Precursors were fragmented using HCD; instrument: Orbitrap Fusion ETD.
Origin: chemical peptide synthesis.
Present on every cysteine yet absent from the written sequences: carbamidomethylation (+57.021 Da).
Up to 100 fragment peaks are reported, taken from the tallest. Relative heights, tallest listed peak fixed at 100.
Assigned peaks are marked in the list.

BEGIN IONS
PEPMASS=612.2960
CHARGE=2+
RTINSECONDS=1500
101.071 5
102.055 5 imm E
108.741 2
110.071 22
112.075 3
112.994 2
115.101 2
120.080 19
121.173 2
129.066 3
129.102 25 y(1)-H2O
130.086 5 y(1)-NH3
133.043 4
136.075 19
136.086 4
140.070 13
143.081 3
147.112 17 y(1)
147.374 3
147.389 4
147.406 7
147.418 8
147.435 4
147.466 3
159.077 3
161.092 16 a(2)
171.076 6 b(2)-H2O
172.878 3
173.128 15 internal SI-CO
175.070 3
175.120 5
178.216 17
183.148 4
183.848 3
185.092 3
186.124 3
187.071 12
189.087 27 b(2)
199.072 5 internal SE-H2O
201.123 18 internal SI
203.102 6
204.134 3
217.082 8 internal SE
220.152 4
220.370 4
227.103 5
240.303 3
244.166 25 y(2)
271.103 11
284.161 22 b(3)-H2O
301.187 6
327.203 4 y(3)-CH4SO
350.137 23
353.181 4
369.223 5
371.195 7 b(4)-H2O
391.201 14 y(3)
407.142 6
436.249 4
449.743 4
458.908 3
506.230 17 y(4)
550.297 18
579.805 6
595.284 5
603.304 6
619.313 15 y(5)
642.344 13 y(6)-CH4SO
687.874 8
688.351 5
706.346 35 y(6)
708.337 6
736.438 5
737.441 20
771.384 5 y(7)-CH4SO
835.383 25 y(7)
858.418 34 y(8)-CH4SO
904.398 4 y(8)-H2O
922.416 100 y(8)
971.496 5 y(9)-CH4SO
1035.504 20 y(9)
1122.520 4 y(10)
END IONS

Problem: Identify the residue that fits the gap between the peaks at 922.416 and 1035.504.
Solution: The spacing comes out at 113.088. That corresponds to leucine or isoleucine (L/I), residue mass 113.084.

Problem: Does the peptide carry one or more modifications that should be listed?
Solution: Yes; oxidation on M9.

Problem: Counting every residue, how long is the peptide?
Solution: Its length is 11 residues.

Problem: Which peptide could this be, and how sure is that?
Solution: TSISESLDM(ox)PK
Estimated probability: 99%

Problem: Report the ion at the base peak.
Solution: m/z 922.416 is due to y(8), that is, the last 8 residues (SESLDMPK), charge 1+.